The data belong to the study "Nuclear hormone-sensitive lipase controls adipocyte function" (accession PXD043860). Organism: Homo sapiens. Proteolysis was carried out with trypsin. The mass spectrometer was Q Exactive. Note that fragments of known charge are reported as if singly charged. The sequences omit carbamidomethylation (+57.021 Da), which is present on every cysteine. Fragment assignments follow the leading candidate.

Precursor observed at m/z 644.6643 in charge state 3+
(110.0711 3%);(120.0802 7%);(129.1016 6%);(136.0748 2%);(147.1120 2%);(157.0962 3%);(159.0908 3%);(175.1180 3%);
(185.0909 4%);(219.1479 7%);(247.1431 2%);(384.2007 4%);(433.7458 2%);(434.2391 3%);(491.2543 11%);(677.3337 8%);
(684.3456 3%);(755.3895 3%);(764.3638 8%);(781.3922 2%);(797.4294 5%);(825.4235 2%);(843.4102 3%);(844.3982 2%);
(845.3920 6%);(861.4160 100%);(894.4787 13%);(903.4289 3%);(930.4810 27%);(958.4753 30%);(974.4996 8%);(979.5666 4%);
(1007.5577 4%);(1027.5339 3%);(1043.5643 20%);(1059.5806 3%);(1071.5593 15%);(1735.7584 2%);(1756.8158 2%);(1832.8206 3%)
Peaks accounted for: {"175.1180": "y1 +R", "491.2543": "y5", "677.3337": "y6 +W", "764.3638": "y7 +S", "861.4160": "y8 +P", "974.4996": "y9 +I", "247.1431": "b2 +FV", "384.2007": "b3 +H", "845.3920": "b7", "958.4753": "b8 +I", "1071.5593": "b9 +I", "781.3922": "b7-CH4SO", "894.4787": "b8-CH4SO", "1007.5577": "b9-CH4SO", "219.1479": "a2", "930.4810": "a8", "1043.5643": "a9", "157.0962": "PS-CO internal", "185.0909": "PS internal", "110.0711": "Imm-H", "120.0802": "Imm-F", "159.0908": "Imm-W"}
ID: FVHKEM[Oxidation]GIIPSWGGTTR, very strong
Theoretical neutral mass: 1930.9724 Da | Intensity explained: 84% | Cleavages seen: 9 of 16 | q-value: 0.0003 | Source protein: Ethylmalonyl-CoA decarboxylase (ECHDC1, Q9NTX5) | Residues: 182-198 | Protein's organism: Homo sapiens | Precursor neutral mass: 1930.971 Da